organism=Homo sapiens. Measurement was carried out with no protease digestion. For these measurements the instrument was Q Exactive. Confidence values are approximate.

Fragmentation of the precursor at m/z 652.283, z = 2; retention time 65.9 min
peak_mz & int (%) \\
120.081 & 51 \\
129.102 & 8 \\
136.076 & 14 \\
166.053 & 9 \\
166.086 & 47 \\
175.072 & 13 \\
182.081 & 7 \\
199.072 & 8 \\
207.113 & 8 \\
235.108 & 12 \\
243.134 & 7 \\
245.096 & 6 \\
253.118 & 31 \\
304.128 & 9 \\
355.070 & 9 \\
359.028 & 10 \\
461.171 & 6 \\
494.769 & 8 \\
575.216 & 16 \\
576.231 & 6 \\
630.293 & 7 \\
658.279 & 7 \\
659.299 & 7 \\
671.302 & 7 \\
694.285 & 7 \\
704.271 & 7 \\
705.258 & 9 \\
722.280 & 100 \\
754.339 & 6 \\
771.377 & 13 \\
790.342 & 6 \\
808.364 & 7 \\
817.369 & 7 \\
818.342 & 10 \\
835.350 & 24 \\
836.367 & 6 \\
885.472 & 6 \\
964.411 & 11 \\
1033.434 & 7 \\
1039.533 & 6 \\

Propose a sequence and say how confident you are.
M(ox)PTDNFIESSF, 99%

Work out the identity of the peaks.
- imm F, 120.081
- y1, 166.086
- int(SS), 175.072
- y2-H2O, 235.108
- int(IE), 243.134
- b2, 245.096
- y2, 253.118
- b4, 461.171
- b5, 575.216
- b6-CH4SO, 658.279
- a6, 694.285
- b6-H2O, 704.271
- b6-NH3, 705.258
- b6, 722.280
- b7-NH3, 818.342
- b8, 964.411
- b9-H2O, 1033.434

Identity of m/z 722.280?
That's b6 at m/z 722.280, in other words the first 6 residues (MPTDNF), charge 1+.